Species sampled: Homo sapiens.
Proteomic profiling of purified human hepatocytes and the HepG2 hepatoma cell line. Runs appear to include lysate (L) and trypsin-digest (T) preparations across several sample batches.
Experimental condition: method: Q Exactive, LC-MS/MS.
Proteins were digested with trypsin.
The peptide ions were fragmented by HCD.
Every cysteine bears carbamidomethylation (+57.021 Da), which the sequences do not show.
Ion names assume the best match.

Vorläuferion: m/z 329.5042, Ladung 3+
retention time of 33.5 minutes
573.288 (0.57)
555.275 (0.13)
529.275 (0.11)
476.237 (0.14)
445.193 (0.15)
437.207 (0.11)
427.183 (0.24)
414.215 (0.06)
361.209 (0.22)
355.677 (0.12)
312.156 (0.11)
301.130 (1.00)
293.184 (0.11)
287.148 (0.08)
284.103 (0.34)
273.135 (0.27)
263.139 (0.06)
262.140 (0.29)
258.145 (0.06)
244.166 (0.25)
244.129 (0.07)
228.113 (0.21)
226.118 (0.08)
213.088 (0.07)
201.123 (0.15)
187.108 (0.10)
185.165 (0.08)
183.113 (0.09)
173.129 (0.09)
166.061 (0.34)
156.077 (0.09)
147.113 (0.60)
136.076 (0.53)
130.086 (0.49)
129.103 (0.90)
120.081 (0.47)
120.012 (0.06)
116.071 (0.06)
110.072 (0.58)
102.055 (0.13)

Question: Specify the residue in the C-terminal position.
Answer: Lysine (K)

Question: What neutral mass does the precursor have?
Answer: The m/z less the proton mass (1.00728), all multiplied by 3, is 985.491 Da.

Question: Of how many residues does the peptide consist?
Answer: It has 8 residues.

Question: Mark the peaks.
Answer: y1 +K = 147.11, y2 +D = 262.14, y3 +V = 361.21, y4 +N[Deamidated] = 476.24, y5 +P = 573.29, y5^2 = 287.15, y6^2 +H = 355.68, y7^2 +Y = 437.21, b3 +IYH = 414.22, y1-H2O = 129.10, y1-NH3 = 130.09, y2-H2O = 244.13, y5-H2O = 555.28, internal PN[Deamidated] = 213.09, internal YH-CO = 273.14, internal YH = 301.13, internal PN[Deamidated]V = 312.16, internal PN[Deamidated]VD = 427.18, immonium H = 110.07, immonium Y = 136.08

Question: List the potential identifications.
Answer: IYHPN[Deamidated]VDK
P(correct): 0.99